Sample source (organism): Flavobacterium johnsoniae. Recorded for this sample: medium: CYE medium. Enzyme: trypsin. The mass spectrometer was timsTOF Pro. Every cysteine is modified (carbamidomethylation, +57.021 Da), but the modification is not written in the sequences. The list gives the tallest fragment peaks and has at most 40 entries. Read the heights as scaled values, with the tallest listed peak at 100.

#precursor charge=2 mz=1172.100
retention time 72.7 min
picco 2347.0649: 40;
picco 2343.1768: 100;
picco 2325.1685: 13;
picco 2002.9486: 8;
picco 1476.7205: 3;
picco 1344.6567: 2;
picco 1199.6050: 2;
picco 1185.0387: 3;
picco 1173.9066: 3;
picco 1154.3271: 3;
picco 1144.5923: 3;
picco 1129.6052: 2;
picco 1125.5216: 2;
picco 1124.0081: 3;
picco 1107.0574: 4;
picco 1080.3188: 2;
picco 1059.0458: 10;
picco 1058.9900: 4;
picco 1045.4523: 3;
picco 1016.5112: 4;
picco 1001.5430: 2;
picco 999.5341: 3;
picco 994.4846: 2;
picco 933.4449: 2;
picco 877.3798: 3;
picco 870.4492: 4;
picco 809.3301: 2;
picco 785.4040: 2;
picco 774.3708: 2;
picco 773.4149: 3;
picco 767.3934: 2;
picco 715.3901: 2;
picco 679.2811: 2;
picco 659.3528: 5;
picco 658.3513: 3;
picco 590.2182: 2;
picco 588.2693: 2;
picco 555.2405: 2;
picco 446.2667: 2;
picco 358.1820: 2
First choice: IDPTTGTVTIEAQFPNPDGTLR (high, 90%)
Modifications: none
Molecular formula: C102H163N27O36
Calculated mass: 2342.1754 Da
Backbone bonds with an ion: 6 of 21
Neutral mass: 2342.185 Da
Residues whose order the peaks leave open: I1-V8, T9-I10, E11-A12, F14-N16, P17-D18, G19-R22
Annotation:
prec	2343.1768
y9	1016.5112
y21-NH3^2+	1107.0574
b10	999.5341
y10	1144.5923
y6	658.3513
y4	446.2667
y12	1344.6567
b8-H2O	767.3934
b8	785.4040
b12	1199.6050